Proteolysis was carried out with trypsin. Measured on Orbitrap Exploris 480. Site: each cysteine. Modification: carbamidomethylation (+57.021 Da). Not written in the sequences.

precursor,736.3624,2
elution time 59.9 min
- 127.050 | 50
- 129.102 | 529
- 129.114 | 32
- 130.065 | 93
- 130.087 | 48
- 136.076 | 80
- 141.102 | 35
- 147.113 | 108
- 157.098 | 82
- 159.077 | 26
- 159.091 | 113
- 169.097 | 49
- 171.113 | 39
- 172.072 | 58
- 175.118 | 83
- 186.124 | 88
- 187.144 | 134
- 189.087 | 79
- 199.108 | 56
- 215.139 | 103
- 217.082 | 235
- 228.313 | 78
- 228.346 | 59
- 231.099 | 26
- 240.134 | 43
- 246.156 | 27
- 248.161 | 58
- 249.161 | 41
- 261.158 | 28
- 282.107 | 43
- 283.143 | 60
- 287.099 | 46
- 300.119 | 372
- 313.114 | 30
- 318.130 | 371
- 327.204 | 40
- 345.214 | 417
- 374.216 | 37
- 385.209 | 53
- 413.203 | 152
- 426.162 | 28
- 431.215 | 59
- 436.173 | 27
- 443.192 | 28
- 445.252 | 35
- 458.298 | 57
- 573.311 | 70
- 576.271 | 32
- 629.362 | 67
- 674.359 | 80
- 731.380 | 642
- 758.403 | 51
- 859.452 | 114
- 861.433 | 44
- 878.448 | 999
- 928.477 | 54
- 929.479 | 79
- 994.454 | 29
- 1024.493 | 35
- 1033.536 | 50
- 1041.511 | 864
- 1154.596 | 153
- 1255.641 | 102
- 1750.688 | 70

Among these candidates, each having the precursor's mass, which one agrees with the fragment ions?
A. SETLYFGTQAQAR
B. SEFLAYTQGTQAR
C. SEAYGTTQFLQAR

Best fit: A
Compare the matched b and y ions: 14 for A, 5 for B and 5 for C.

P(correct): 99%
Ion assignments: 878.448 [y(8)+] | 1041.511 [y(9)+] | 731.380 [y(7)+] | 300.119 [b(3)-H2O+] | 318.130 [b(3)+] | 217.082 [b(2)+] | 1154.596 [y(10)+] | 413.203 [b(4)-H2O+] | 187.144 [int. TL-CO] | 215.139 [int. TL] | 1255.641 [y(11)+] | 175.118 [y(1)+] | 674.359 [y(6)+] | 136.076 [imm Y] | 189.087 [a(2)+] | 573.311 [y(5)+] | 431.215 [b(4)+] | 374.216 [y(3)+] | 1024.493 [y(9)-NH3+] | 445.252 [y(4)+] | 129.114 [imm R] | 576.271 [b(5)-H2O+] | 246.156 [y(2)+] | 231.099 [int. ET] | 159.077 [int. GT]